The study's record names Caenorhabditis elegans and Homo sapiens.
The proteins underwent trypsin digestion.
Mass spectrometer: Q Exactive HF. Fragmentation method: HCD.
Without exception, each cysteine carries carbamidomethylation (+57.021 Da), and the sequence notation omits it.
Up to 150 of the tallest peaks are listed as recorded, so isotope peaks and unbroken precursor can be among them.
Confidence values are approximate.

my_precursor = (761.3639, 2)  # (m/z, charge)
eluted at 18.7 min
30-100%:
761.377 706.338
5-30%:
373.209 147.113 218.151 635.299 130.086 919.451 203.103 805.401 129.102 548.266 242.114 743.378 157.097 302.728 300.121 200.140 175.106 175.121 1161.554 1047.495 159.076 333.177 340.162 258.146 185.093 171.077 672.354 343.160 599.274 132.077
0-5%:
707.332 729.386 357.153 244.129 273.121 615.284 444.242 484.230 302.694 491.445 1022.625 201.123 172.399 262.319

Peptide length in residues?
Residue count: 15.

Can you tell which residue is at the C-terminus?
K (lysine).

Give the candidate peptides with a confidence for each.
  TTGTNQNVASTNDAK | very high, 99%

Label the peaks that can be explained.
129.102 -> y1-H2O | 130.086 -> y1-NH3 | 147.113 -> y1 | 159.076 -> internal TG | 175.106 -> a2 | 185.093 -> b2-H2O | 200.140 -> y2-H2O | 201.123 -> y2-NH3 | 203.103 -> b2 | 218.151 -> y2 | 242.114 -> b3-H2O | 258.146 -> internal VAS | 273.121 -> internal GTN | 333.177 -> y3 | 343.160 -> b4-H2O | 357.153 -> internal NQN | 548.266 -> y5 | 635.299 -> y6 | 706.338 -> y7 | 805.401 -> y8 | 919.451 -> y9 | 1047.495 -> y10 | 1161.554 -> y11

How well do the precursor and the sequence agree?
Theory gives m/z 761.3606; the error is then +4.3 ppm.